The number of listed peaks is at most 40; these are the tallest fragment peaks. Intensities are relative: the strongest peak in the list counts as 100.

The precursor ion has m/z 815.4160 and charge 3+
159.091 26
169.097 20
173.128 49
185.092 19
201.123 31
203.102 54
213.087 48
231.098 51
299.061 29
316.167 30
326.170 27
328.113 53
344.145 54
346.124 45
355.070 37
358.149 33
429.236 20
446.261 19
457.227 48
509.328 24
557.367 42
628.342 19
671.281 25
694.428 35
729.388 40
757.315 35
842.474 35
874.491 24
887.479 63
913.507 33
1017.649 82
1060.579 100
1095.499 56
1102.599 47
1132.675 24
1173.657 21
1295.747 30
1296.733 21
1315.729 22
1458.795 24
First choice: TEDPDLPAFYYDPLIHPIVTK [90%]
Modified residues: none
Elemental formula: C116H170N24O34
Matched intensity: 51%
Order not fixed by the main ion series: T1-E2, P4-L6, P7-F9, P13-I15, P17-K21
Matched peaks: 169.097 = PA internal, 173.128 = VT-CO internal, 201.123 = VT internal, 203.102 = a2, 213.087 = b2-H2O, 231.098 = b2, 316.167 = PAF internal, 326.170 = PDL internal, 328.113 = b3-H2O, 346.124 = b3, 509.328 = y9++, 557.367 = y5, 671.281 = b6, 694.428 = y6, 887.479 = y15++, 1017.649 = y9, 1132.675 = y10, 1295.747 = y11, 1458.795 = y12

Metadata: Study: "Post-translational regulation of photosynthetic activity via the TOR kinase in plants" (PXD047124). The material is from Nicotiana benthamiana. Sample details: material: leaf. For digestion, trypsin was used. MS instrument: Q Exactive | fragmentation: HCD.